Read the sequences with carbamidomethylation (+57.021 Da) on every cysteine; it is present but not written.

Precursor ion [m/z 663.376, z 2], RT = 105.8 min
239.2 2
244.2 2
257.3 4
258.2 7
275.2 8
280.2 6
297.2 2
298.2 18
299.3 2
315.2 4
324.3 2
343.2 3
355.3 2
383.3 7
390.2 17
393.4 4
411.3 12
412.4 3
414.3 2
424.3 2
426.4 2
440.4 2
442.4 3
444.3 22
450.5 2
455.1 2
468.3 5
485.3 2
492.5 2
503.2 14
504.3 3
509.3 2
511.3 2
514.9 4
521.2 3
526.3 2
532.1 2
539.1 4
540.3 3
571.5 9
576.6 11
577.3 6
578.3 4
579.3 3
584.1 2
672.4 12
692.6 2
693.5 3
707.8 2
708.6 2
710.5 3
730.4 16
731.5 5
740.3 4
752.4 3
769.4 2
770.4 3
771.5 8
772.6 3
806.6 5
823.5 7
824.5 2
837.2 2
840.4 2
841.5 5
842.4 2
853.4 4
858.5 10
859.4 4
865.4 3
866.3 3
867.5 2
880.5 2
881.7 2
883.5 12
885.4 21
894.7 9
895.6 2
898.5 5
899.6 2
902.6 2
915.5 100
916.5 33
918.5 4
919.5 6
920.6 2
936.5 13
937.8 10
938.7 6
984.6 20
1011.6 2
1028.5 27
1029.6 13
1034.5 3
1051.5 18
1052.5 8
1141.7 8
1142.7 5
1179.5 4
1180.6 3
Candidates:
- SPLLGQNLLDQK (prob. 99%)
Formula: C58H100N16O19
Matched intensity: 61%
Source protein: Alpha-2-macroglobulin (B9G79_16840, A0A1Z3NCB9)
Location: 447-458
Protein's organism: Bdellovibrio bacteriovorus
Stretches of unproven order: S1-P2, Q11-K12
What each peak is: 258.2 y(2)-NH3, 275.2 y(2), 280.2 b(3)-H2O, 298.2 b(3), 383.3 a(4), 390.2 y(3), 393.4 b(4)-H2O, 411.3 b(4), 412.4 b(4) isotope, 468.3 b(5), 503.2 y(4), 504.3 y(4) isotope, 571.5 y(10) 2+, 710.5 b(7), 730.4 y(6), 731.5 y(6) isotope, 823.5 b(8), 824.5 b(8) isotope, 841.5 y(7)-NH3, 842.4 y(7)-NH3 isotope, 858.5 y(7), 859.4 y(7) isotope, 898.5 y(8)-NH3, 899.6 y(8)-NH3 isotope, 915.5 y(8), 916.5 y(8) isotope, 918.5 b(9)-H2O, 919.5 b(9)-NH3, 920.6 b(9)-NH3 isotope, 936.5 b(9), 1028.5 y(9), 1029.6 y(9) isotope, 1034.5 b(10)-NH3, 1051.5 b(10), 1052.5 b(10) isotope, 1141.7 y(10), 1142.7 y(10) isotope

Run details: Conditions of this sample: organism: Bdellovibrio bacteriovorus; material: cells; extract: sucrose gradient top fraction (soluble cytosolic proteins); method: LTQ Orbitrap Velos, CID, 120 min stepped gradient. The peptides come from proteins digested with trypsin. Precursor fragmentation: CID. Fragments were measured at unit resolution, so match them within 0.5 m/z.